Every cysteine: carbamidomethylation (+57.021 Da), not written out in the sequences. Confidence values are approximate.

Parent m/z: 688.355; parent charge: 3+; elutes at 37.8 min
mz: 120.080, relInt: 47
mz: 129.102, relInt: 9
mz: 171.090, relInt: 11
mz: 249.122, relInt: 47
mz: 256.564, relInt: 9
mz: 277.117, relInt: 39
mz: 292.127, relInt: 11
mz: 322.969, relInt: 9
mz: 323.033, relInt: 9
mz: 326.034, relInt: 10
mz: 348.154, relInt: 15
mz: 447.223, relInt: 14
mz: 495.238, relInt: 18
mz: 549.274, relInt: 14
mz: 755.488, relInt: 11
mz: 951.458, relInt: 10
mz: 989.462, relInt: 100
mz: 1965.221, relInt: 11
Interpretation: FEAVVVTNTIPQDENMKK [0.60]
Observed mass: 2062.043 Da
Peaks accounted for:
120.080 imm(F)
129.102 y1-H2O
249.122 a2
277.117 b2
348.154 b3
447.223 b4
495.238 y8^2
989.462 y8

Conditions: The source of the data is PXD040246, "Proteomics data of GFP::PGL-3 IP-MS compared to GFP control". The sample was taken from Caenorhabditis elegans. The digest was prepared with trypsin. Measured on Orbitrap Exploris 480 (HCD).